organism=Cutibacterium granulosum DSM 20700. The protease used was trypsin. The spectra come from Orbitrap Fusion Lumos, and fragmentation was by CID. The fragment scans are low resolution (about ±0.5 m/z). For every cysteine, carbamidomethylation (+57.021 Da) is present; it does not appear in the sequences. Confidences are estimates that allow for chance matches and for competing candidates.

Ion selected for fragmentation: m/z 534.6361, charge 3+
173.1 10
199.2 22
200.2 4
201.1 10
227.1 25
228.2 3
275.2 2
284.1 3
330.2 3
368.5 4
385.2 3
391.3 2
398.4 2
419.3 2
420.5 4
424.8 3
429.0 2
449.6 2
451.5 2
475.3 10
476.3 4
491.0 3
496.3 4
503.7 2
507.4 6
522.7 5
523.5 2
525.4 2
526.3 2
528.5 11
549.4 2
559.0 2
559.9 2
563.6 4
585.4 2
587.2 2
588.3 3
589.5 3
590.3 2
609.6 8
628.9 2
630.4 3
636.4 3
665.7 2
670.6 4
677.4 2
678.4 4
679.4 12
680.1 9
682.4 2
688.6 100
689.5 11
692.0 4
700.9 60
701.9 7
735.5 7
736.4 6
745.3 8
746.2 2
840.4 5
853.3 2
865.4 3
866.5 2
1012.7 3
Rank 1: LLGTTYLPLGTTSHK (prob. 0.95)
Chemical formula: C73H120N18O22
Theoretical neutral mass: 1600.8825 Da
Precursor mass error: +2.5 ppm
Intensity explained: 38%
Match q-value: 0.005
Protein: CoA-disulfide reductase (L860_12635, A0A9X5LRM2)
Taxon: Cutibacterium granulosum
Measured neutral mass: 1600.886 Da
Order not shown by the fragments: G3-T4, Y6-L7, P8-L9, G10-K15
Labelled peaks:
a2	199.2
b2	227.1
b4	385.2
y10 2+	559.0
y6	630.4
y13-H2O 2+	679.4
y13 2+	688.6
y8	840.4